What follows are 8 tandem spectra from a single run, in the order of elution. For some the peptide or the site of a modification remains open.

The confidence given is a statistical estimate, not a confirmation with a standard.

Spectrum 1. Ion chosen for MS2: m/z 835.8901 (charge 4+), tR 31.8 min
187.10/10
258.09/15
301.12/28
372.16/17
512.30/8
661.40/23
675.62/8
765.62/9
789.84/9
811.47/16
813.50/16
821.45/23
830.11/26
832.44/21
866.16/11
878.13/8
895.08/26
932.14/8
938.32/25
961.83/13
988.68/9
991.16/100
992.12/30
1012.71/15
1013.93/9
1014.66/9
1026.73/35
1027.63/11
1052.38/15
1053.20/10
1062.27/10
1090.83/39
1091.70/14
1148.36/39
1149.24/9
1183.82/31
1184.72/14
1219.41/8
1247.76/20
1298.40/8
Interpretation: [Carbamyl]-AGEASAESTGAADGAAPEEGEAKKTEAPAAAGPEAK
Est. probability: 30%
Competing matches: other 70%
Marked peaks:
811.47	y9
991.16	y20^2
661.40	y20^3
1026.73	y21^2
1062.27	y22^2
1090.83	y23^2
1148.36	y24^2
1183.82	y25^2
1219.41	y26^2
1247.76	y27^2
832.44	y27^3
1298.40	y28^2
866.16	y28^3
895.08	y29^3
961.83	y31^3
301.12	b3
372.16	b4
512.30	b6-H2O
813.50	y17^2 or y26^3
878.13	y18^2 or b20-H2O^2

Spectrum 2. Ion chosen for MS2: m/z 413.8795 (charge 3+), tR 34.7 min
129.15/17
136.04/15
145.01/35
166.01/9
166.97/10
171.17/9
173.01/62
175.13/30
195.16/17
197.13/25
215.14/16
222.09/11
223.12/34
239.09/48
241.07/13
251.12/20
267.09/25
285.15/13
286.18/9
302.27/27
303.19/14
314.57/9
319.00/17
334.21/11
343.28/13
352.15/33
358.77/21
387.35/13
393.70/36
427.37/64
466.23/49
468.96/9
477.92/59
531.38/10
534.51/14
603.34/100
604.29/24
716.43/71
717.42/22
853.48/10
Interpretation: [Carbamyl]-EITHIHYQR
Est. probability: 85%
Competing matches: other 15%
Marked peaks:
175.13	y1
303.19	y2
466.23	y3
603.34	y4
302.27	y4^2
716.43	y5
358.77	y5^2
853.48	y6
427.37	y6^2
477.92	y7^2
534.51	y8^2
173.01	b1
145.01	a1
285.15	y2-H2O or y6^3
319.00	y7^3 or b5^2
136.04	Imm-Y
604.29	y4 M+1
717.42	y5 M+1

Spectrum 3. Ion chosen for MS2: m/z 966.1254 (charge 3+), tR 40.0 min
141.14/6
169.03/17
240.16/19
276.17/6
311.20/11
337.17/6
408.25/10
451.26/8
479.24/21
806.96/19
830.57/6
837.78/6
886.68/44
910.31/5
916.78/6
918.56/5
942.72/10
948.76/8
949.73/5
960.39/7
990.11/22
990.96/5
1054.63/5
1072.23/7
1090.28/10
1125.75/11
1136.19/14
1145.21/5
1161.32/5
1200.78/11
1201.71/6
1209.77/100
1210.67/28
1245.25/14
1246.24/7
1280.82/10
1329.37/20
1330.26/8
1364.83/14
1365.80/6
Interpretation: APAPAAPAAAEPQAEAPAAAASSEQSVAVKE + a calcium ion in place of two protons (+37.947 Da) (site open)
Est. probability: 40%
Competing matches: other 60%
Marked peaks:
276.17	y2
990.11	y20^2
1054.63	y21^2
1090.28	y22^2
1125.75	y23^2
1161.32	y24^2
1209.77	y25^2
1245.25	y26^2
1280.82	y27^2
1329.37	y28^2
1364.83	y29^2
169.03	b2
240.16	b3
337.17	b4
408.25	b5
479.24	b6
918.56	b11
1200.78	y25-H2O^2
141.14	a2
451.26	a6
960.39	parent-H2O^3

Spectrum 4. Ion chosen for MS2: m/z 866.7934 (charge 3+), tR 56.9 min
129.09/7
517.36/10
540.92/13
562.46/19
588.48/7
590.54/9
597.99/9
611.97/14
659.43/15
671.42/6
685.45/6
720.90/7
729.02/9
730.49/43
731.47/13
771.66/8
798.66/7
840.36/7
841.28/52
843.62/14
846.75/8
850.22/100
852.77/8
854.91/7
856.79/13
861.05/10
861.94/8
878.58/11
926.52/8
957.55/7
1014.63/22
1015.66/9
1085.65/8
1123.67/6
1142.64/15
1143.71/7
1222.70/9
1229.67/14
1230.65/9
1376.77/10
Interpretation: not identified

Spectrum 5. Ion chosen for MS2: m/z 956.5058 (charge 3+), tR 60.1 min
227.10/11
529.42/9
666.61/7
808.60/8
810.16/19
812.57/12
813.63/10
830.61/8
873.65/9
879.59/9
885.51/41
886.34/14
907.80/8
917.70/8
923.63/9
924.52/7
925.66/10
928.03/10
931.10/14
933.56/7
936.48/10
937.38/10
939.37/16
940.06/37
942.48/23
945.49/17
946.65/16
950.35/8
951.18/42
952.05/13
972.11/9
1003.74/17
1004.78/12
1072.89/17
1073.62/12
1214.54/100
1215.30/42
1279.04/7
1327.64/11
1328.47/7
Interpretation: [Carbamyl]-GNPEPSVHC[Carbamidomethyl]ARPEGGAVLALGLLGPVTR
Est. probability: 25%
Competing matches: other 75%
Marked peaks:
529.42	y5
812.57	y8
925.66	y9
1072.89	y21^2
1214.54	y24^2
1279.04	y25^2
885.51	y26^3
830.61	b16^2
936.48	b18^2
972.11	b19^2
907.80	y9-H2O
810.16	y24^3 or y17^2
1327.64	b12-H2O or y26^2

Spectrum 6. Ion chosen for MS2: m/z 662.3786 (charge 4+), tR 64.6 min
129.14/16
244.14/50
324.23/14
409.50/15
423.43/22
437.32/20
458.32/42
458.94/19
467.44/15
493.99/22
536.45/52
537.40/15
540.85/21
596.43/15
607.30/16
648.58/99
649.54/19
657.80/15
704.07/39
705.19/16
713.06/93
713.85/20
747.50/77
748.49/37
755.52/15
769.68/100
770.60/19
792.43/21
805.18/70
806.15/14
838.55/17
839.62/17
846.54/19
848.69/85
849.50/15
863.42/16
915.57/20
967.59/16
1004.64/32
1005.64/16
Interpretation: VPLLLPNVSALESQIEM[Carbamidomethyl]GNIVKPK
Est. probability: 30%
Competing matches: other 70%
Marked peaks:
244.14	y2
755.52	y7
423.43	b4
536.45	b5
747.50	b7
846.54	b8
1004.64	b10
129.14	y1-H2O
915.57	b9-H2O
537.40	b5 M+1
748.49	b7 M+1
1005.64	b10 M+1

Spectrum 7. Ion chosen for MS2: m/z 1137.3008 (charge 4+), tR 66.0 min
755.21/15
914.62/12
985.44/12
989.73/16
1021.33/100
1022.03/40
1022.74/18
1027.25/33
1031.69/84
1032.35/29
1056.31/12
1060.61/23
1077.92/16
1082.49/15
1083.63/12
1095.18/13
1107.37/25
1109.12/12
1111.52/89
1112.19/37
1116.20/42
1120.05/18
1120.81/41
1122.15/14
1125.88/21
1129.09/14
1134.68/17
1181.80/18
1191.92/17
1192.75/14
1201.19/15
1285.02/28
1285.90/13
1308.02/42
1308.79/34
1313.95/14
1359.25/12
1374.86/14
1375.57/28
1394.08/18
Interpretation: [Carbamidomethyl]-GFDPSSPVLHELTFQAMSYDLLPIENDVYKYETSGIGEAR
Est. probability: 15%
Competing matches: GFDPSSPVLHELTFQAM[Carbamidomethyl]SYDLLPIENDVYKYETSGIGEAR 10%; GFDPSSPVLH[Carbamidomethyl]ELTFQAMSYDLLPIENDVYKYETSGIGEAR 5%; other 70%
The site of the modification is ambiguous.
Marked peaks for the first candidate:
1082.49	y10
1021.33	y18^2
1191.92	y21^2
1083.63	y10 M+1

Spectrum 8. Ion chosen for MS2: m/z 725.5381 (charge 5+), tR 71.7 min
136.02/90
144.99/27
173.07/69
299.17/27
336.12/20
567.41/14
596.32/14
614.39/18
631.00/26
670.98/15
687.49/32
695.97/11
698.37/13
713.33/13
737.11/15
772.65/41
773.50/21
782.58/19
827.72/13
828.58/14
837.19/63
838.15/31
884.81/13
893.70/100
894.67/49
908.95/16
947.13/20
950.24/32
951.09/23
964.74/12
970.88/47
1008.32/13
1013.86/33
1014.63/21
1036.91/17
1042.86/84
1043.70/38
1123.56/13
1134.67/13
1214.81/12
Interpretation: [Carbamyl]-EYYSEADASHC[Carbamidomethyl]IQQILEAVLHC[Carbamidomethyl]HQMGVVHR
Est. probability: 85%
Competing matches: other 15%
Marked peaks:
567.41	y5
698.37	y6
1123.56	y9
631.00	y10^2
687.49	y11^2
737.11	y12^2
772.65	y13^2
837.19	y14^2
893.70	y15^2
596.32	y15^3
950.24	y16^2
1134.67	y19^2
1214.81	y20^2
947.13	y24^3
970.88	y25^3
1042.86	y27^3
173.07	b1
336.12	b2
144.99	a1
1013.86	y17^2 or y26^3
136.02	Imm-Y

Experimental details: The sample was obtained from Mus musculus. Digestion: trypsin. Mass spectrometer: Orbitrap Fusion ETD. Fragmentation method: HCD. Fragment tolerance: 0.5 m/z.